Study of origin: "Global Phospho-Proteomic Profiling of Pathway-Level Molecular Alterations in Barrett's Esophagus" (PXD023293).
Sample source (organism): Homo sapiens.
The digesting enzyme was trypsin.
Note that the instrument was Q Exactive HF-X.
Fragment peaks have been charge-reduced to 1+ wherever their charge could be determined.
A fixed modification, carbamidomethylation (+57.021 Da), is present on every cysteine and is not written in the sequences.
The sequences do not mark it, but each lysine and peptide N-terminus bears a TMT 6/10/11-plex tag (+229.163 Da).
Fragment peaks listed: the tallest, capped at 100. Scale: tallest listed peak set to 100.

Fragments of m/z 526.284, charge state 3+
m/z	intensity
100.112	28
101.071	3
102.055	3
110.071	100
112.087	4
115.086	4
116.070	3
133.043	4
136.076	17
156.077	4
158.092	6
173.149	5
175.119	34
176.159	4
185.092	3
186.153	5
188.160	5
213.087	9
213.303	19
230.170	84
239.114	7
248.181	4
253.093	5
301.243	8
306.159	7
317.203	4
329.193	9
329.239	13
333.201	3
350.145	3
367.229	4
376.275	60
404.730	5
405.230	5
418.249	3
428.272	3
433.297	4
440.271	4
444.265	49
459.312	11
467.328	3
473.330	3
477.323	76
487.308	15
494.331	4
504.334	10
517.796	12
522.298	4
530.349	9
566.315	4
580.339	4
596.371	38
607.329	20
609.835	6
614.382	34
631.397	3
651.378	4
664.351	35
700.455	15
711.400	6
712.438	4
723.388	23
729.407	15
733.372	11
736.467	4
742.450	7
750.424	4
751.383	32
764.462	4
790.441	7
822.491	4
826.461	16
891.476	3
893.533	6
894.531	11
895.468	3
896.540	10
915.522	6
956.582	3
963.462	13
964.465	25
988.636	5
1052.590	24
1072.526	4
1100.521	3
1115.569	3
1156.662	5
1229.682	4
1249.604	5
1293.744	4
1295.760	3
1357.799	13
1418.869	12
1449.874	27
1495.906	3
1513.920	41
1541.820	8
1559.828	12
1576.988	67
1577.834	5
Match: VDYGSPDHTK, confident, 99%
Theoretical neutral mass: 1575.8299 Da; Matched intensity: 54%; From protein: Thioredoxin-like protein 4B (TXNL4B, Q9NX01); Observed mass: 1575.830 Da; Order not fixed by the main ion series: none
Explained peaks: Imm-H = 110.071, Imm-Y = 136.076, int SP = 185.092, int PD = 213.087, intact tag = 230.170, int HT = 239.114, int DH = 253.093, a(1) = 301.243, b(1) = 329.239, int PDH = 350.145, y(1) = 376.275, y(5)-H2O++ = 404.730, y(5)-H2O++ M+1 = 405.230, b(2) = 444.265, y(2)-H2O = 459.312, y(2) = 477.323, y(3)-H2O = 596.371, b(3) = 607.329, y(3) = 614.382, b(4) = 664.351, y(4)-H2O = 711.400, a(5) = 723.388, y(4) = 729.407, b(5)-H2O = 733.372, b(5) = 751.383, y(5) = 826.461, b(7) = 963.462, a(8) = 1072.526, b(8) = 1100.521, y(8)-H2O = 1115.569